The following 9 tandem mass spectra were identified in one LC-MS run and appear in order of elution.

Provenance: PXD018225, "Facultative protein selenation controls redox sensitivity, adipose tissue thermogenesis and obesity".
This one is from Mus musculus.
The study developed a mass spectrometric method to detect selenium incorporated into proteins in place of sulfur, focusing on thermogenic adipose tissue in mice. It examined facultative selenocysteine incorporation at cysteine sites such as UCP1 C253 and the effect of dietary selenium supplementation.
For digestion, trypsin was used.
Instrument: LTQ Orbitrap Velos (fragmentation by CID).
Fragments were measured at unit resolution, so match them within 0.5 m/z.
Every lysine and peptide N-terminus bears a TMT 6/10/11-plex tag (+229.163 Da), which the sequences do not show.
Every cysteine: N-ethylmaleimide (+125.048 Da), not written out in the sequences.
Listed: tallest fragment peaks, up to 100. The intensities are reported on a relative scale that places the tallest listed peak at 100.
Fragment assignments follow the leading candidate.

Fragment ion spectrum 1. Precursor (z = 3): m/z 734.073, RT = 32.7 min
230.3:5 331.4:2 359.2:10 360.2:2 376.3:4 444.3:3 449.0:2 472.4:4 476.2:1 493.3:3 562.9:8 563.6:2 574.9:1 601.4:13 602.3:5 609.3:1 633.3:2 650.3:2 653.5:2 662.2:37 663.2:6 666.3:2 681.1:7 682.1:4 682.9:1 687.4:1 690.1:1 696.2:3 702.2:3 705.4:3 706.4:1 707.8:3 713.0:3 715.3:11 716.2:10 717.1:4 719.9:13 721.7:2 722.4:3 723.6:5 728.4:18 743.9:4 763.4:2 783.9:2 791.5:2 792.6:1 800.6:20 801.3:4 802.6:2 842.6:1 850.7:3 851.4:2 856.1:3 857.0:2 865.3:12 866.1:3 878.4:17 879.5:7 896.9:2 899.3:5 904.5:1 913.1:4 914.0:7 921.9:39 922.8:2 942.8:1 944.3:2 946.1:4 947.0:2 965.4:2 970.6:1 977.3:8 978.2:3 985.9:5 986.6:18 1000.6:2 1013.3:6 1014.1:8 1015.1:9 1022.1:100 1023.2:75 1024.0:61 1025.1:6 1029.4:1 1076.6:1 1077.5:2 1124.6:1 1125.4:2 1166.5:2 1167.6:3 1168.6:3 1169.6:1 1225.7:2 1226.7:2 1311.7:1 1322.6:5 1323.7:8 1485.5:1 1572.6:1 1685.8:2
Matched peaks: 359.2: b1 | 360.2: b1 isotope | 376.3: y1 | 444.3: a2 | 472.4: b2 | 562.9: y4 2+ | 601.4: b3 | 602.3: b3 isotope | 662.2: y6 2+ | 715.3: b4 | 728.4: precursor-H2O 3+ | 791.5: y8-H2O 2+ | 800.6: y8 2+ | 865.3: y9 2+ | 878.4: b5 | 921.9: y10 2+ | 1322.6: y6
Plausible peptides:
  EIENYPTCYKK 99%
Modifications: only the fixed ones
Chemical formula: C92[13C]12H161N18[15N]3O28S
Calculated monoisotopic mass: 2199.1854 Da
Share of listed intensity explained: 29%
Bond coverage: 7 of 10
Measured neutral mass: 2199.197 Da

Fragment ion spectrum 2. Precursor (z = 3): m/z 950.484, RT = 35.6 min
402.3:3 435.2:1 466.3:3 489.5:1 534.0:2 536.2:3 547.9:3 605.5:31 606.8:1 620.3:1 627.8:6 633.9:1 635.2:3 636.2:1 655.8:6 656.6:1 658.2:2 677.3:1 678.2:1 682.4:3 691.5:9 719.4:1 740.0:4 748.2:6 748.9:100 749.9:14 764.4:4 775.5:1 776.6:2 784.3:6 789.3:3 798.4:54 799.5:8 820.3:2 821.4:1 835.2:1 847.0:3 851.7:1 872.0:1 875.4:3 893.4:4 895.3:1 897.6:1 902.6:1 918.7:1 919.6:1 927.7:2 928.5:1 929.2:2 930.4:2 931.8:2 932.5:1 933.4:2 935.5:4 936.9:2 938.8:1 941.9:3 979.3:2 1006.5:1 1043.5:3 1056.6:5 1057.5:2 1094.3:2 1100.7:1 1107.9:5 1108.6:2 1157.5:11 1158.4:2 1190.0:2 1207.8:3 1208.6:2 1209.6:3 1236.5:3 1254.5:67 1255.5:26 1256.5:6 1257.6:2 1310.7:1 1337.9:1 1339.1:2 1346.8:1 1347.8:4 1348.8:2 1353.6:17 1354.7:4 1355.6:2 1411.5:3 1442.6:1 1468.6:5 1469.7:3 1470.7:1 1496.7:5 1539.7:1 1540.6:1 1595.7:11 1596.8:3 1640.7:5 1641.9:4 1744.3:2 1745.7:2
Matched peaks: 402.3: b3 2+ | 466.3: b4 2+ | 536.2: y4 | 547.9: b5 2+ | 605.5: b6 2+ | 627.8: y10 2+ | 635.2: y5 | 636.2: y5 isotope | 655.8: b7 2+ | 691.5: b8 2+ | 748.9: b9 2+ | 764.4: y6 | 789.3: b10-H2O 2+ | 798.4: b10 2+ | 847.0: b11 2+ | 875.4: y7-H2O | 893.4: y7 | 979.3: b13 2+ | 1043.5: b14 2+ | 1157.5: y9 | 1158.4: y9 isotope | 1209.6: b6 | 1236.5: y10-H2O | 1254.5: y10 | 1255.5: y10 isotope | 1353.6: y11 | 1354.7: y11 isotope | 1468.6: y12 | 1469.7: y12 isotope | 1496.7: b9 | 1595.7: b10 | 1596.8: b10 isotope | 1640.7: y14
Plausible peptides:
  KSEQYDTADVPTYEEVTPYR 99%
Modifications: only the fixed ones
Chemical formula: C121[13C]8H195N27[15N]2O43
Calculated monoisotopic mass: 2848.4173 Da
Share of listed intensity explained: 72%
Bond coverage: 13 of 19
Measured neutral mass: 2848.430 Da

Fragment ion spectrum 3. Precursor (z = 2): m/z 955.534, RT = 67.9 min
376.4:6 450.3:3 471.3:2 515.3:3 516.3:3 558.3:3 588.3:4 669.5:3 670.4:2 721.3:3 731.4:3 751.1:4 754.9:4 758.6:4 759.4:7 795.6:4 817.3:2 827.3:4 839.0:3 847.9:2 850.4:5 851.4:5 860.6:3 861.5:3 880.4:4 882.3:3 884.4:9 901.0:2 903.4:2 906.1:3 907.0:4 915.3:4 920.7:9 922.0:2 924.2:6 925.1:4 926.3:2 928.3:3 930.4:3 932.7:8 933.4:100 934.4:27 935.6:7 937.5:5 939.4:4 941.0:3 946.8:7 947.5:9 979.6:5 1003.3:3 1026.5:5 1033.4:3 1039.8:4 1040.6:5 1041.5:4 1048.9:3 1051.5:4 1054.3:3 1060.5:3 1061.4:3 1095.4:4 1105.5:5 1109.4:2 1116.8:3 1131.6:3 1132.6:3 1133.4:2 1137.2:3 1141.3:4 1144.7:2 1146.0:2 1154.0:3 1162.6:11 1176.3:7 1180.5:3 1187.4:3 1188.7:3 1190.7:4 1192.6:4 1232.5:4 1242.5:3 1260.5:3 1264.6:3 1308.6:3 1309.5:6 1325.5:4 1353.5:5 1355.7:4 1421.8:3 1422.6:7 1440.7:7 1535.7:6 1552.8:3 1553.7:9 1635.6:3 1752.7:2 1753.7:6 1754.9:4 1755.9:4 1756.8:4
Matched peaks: 376.4: y1 | 558.3: b3 | 721.3: b4 | 850.4: b5 | 860.6: y5 | 979.6: b6 | 1162.6: b8-NH3 | 1308.6: b9
Plausible peptides:
  QLSYEEAEELIK 90%
Modifications: only the fixed ones
Chemical formula: C80[13C]8H142N16[15N]2O28
Calculated monoisotopic mass: 1909.0450 Da
Share of listed intensity explained: 8%
Bond coverage: 7 of 11
Measured neutral mass: 1909.053 Da

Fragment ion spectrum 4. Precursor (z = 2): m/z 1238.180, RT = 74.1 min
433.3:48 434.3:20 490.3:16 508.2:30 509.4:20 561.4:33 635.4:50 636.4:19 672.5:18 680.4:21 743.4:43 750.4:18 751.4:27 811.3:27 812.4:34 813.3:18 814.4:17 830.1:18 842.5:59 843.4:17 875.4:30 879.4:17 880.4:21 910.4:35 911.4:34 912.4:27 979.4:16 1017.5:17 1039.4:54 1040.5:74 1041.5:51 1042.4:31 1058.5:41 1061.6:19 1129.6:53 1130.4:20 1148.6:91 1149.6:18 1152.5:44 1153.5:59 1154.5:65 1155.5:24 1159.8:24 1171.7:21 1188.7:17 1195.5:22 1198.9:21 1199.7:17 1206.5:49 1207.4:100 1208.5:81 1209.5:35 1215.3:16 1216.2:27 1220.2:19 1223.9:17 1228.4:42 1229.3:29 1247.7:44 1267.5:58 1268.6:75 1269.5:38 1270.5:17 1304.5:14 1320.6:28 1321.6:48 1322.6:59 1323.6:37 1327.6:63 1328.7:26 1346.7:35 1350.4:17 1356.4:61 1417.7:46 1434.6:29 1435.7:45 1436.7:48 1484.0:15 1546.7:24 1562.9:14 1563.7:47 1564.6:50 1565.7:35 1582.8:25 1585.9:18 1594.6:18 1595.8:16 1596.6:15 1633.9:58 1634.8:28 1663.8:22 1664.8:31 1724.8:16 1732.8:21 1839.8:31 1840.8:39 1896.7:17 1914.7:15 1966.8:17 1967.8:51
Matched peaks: 490.3: y2 | 561.4: y3 | 672.5: b4 | 743.4: b5 | 842.5: b6 | 843.4: b6 isotope | 875.4: y6 | 1040.5: b8-H2O | 1041.5: b8-H2O isotope | 1058.5: b8 | 1061.6: y8 | 1129.6: b9 | 1130.4: b9 isotope | 1148.6: y9 | 1149.6: y9 isotope | 1247.7: y10 | 1327.6: b11 | 1346.7: y11 | 1417.7: y12 | 1546.7: y13 | 1582.8: b14-H2O | 1633.9: y14 | 1634.8: y14 isotope | 1732.8: y15
Plausible peptides:
  EQANAVSEAVVSSVNTVANK 99%
Modifications: only the fixed ones
Chemical formula: C99[13C]8H181N27[15N]2O37
Calculated monoisotopic mass: 2474.3382 Da
Share of listed intensity explained: 28%
Bond coverage: 12 of 19
Measured neutral mass: 2474.345 Da

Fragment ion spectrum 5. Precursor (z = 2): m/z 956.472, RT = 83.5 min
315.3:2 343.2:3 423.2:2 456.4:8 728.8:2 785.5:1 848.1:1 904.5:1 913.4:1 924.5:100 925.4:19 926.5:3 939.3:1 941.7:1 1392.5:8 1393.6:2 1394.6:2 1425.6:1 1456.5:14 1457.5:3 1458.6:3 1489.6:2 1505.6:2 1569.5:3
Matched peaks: 315.3: a1 | 343.2: b1 | 423.2: y3 | 456.4: b2 | 904.5: b6 | 1456.5: y12 | 1457.5: y12 isotope | 1489.6: b11 | 1569.5: y13
Plausible peptides:
  IIPGFM[+15.9949]CQGGDFTR 90%
Modifications: oxidation on M6
Chemical formula: C82[13C]4H131N20[15N]O24S2
Calculated monoisotopic mass: 1910.9222 Da
Share of listed intensity explained: 21%
Bond coverage: 4 of 13
Measured neutral mass: 1910.929 Da

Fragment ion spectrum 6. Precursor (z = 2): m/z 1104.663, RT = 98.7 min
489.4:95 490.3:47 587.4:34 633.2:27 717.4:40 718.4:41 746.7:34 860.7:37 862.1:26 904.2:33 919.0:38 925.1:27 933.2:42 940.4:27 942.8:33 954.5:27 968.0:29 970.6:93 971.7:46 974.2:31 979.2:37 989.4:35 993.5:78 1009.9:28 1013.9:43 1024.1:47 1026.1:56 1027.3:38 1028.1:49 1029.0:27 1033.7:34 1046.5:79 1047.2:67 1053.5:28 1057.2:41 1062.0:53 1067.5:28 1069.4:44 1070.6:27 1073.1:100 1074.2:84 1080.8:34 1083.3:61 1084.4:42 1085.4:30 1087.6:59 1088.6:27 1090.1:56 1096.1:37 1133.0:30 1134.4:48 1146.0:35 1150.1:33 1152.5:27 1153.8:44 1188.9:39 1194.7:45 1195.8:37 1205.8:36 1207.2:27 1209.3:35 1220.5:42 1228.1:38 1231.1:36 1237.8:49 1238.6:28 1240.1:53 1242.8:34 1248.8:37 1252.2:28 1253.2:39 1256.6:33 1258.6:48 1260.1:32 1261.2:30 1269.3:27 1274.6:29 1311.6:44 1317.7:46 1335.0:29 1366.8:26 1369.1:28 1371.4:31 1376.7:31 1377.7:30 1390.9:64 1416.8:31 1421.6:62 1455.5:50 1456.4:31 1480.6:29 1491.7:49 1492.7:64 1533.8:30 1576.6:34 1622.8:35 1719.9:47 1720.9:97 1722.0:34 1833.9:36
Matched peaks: 489.4: y2 | 587.4: b1 | 717.4: y4 | 954.5: b5-NH3 | 1237.8: y8 | 1366.8: y9 | 1376.7: b8 | 1377.7: b8 isotope | 1491.7: b9 | 1533.8: y11-NH3 | 1719.9: b11
Plausible peptides:
  KAALEYLEDIDLK 99%
Modifications: only the fixed ones
Chemical formula: C93[13C]12H173N18[15N]3O29
Calculated monoisotopic mass: 2207.3022 Da
Share of listed intensity explained: 11%
Bond coverage: 6 of 12
Measured neutral mass: 2207.311 Da

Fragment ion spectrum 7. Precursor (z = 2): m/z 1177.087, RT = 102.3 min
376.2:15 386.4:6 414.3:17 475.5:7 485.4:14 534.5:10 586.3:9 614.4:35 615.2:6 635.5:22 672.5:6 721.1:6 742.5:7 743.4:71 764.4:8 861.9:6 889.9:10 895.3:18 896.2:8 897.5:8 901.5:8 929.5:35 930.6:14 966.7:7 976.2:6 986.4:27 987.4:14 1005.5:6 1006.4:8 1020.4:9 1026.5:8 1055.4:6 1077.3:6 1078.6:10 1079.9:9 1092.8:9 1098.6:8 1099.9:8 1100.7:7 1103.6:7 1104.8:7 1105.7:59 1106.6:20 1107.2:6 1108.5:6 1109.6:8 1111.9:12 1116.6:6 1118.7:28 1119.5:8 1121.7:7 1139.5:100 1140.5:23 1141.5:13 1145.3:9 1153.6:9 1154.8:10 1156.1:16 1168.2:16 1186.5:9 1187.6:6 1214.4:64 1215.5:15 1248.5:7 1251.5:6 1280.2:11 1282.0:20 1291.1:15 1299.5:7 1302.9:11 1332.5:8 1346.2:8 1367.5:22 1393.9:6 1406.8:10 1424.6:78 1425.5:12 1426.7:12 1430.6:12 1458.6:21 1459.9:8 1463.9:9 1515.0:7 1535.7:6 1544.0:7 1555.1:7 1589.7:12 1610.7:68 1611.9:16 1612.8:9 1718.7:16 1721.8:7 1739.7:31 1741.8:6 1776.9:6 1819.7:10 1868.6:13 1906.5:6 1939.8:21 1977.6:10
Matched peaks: 376.2: y1 | 414.3: b2 | 485.4: b3 | 586.3: a4 | 614.4: b4 | 743.4: b5 | 764.4: y5 | 895.3: y6 | 896.2: y6 isotope | 929.5: b6 | 930.6: b6 isotope | 986.4: b7 | 987.4: b7 isotope | 1139.5: y8 | 1140.5: y8 isotope | 1168.2: precursor-H2O 2+ | 1186.5: a8 | 1214.4: b8 | 1215.5: b8 isotope | 1367.5: y9 | 1424.6: y10 | 1425.5: y10 isotope | 1430.6: a10 | 1458.6: b10 | 1589.7: b11 | 1610.7: y11 | 1611.9: y11 isotope | 1718.7: b12 | 1721.8: y12-H2O | 1739.7: y12 | 1819.7: b13 | 1868.6: y13 | 1939.8: y14
Plausible peptides:
  ALAEEWGCPFMETSAK 99%
Modifications: only the fixed ones
Chemical formula: C100[13C]8H163N21[15N]2O31S2
Calculated monoisotopic mass: 2352.1536 Da
Share of listed intensity explained: 57%
Bond coverage: 12 of 15
Measured neutral mass: 2352.159 Da

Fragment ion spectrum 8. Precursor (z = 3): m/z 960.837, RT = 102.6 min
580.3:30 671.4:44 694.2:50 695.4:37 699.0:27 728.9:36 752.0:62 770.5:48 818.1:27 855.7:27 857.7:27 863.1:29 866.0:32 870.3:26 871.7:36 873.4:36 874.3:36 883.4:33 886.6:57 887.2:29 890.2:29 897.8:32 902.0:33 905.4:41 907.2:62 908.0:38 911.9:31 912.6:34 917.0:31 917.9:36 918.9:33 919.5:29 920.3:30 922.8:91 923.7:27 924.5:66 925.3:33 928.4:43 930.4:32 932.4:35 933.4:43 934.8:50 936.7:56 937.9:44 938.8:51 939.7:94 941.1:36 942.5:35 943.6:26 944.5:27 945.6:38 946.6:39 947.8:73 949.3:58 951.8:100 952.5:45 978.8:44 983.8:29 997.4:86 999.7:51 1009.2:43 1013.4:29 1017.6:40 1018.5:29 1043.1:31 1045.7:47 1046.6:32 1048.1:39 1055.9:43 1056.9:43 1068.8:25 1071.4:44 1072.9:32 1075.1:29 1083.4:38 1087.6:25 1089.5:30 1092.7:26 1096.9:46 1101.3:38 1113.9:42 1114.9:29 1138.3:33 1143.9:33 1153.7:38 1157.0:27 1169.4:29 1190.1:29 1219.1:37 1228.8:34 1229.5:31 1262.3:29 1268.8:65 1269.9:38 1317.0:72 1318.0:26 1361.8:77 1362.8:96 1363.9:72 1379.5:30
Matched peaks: 671.4: b5 | 770.5: b6 | 871.7: y11 2+ | 907.2: y12 2+ | 944.5: y5-NH3 | 999.7: y14 2+ | 1068.8: b9 | 1219.1: y19 2+ | 1268.8: y20 2+
Plausible peptides:
  DVGGIVLANACGPCIGQWDRK 95%
Modifications: only the fixed ones
Chemical formula: C121[13C]8H204N32[15N]2O36S2
Calculated monoisotopic mass: 2879.4828 Da
Share of listed intensity explained: 10%
Bond coverage: 7 of 20
Measured neutral mass: 2879.489 Da

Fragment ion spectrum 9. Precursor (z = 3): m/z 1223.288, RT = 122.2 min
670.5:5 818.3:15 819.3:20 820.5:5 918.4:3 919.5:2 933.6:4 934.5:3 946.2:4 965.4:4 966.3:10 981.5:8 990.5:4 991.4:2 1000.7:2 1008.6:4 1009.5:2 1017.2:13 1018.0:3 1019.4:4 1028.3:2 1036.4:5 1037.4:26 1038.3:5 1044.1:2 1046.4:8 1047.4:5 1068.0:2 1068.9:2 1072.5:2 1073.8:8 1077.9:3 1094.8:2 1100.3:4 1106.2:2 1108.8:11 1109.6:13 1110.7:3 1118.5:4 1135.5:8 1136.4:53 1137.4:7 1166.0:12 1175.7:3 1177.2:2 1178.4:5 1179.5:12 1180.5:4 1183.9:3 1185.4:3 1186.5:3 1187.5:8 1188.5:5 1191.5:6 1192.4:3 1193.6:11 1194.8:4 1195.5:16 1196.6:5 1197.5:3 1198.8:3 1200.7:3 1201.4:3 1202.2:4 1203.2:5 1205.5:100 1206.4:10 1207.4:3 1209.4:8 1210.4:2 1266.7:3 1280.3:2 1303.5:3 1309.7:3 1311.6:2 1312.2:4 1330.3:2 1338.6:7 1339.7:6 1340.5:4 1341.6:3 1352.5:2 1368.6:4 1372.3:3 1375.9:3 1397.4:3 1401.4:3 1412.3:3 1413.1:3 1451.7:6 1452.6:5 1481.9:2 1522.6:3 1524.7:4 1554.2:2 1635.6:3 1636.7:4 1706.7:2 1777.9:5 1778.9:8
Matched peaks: 818.3: y14 2+ | 918.4: y7 | 919.5: y7 isotope | 933.6: b7 | 934.5: b7 isotope | 990.5: b8 | 991.4: b8 isotope | 1017.2: b19 2+ | 1046.4: y9 | 1047.4: y9 isotope | 1166.0: b22 2+ | 1338.6: y11 | 1451.7: y12 | 1452.6: y12 isotope | 1522.6: y13 | 1777.9: y16
Plausible peptides:
  VLGAHILGPGAGEM[+15.9949]VNEAALALEYGASCEDIAR 90%
Modifications: oxidation on M14
Chemical formula: C156[13C]4H256N41[15N]O52S2
Calculated monoisotopic mass: 3666.8225 Da
Share of listed intensity explained: 15%
Bond coverage: 9 of 32
Measured neutral mass: 3666.842 Da